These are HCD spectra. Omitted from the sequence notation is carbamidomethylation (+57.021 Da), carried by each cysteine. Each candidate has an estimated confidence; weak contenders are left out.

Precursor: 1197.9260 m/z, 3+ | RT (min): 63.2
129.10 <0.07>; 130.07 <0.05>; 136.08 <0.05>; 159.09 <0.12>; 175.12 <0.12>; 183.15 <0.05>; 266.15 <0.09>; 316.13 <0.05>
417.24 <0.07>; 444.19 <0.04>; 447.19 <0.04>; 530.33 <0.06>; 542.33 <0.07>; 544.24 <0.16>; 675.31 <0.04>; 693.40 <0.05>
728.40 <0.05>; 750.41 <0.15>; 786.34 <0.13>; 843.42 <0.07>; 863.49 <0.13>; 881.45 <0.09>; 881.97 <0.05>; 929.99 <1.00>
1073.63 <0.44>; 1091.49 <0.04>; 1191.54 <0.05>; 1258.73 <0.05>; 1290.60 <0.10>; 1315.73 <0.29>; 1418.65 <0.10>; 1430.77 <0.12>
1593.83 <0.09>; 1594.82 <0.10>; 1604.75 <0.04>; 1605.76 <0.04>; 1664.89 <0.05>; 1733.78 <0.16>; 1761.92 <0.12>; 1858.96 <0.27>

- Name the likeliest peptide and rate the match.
  KISNVGEDSCTVQWEPPAYDGGQPILGYILER - 0.99

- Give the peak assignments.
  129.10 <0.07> [unassigned]; 130.07 <0.05> [unassigned]; 136.08 <0.05> [imm. Y]; 159.09 <0.12> [imm. W]; 175.12 <0.12> [y1]; 183.15 <0.05> [unassigned]; 266.15 <0.09> [internal-PPA]; 316.13 <0.05> [internal-WE]
417.24 <0.07> [y3]; 444.19 <0.04> [internal-QWE]; 447.19 <0.04> [internal-PAYD]; 530.33 <0.06> [y4]; 542.33 <0.07> [b5]; 544.24 <0.16> [internal-PPAYD]; 675.31 <0.04> [unassigned]; 693.40 <0.05> [y5]
728.40 <0.05> [b7]; 750.41 <0.15> [y6]; 786.34 <0.13> [unassigned]; 843.42 <0.07> [b8]; 863.49 <0.13> [y7]; 881.45 <0.09> [y16^2]; 881.97 <0.05> [unassigned]; 929.99 <1.00> [y17^2]
1073.63 <0.44> [y9]; 1091.49 <0.04> [unassigned]; 1191.54 <0.05> [b11]; 1258.73 <0.05> [y11]; 1290.60 <0.10> [b12]; 1315.73 <0.29> [y12]; 1418.65 <0.10> [b13]; 1430.77 <0.12> [y13]
1593.83 <0.09> [y14]; 1594.82 <0.10> [y14 M+1]; 1604.75 <0.04> [b14]; 1605.76 <0.04> [b14 M+1]; 1664.89 <0.05> [y15]; 1733.78 <0.16> [b15]; 1761.92 <0.12> [y16]; 1858.96 <0.27> [y17]

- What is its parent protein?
  Myosin-binding protein C, cardiac-type (MYBPC3, Q14896), residues 779 to 810.

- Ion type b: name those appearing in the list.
  b5, b7, b8, b11, b12, b13, b14 and b15.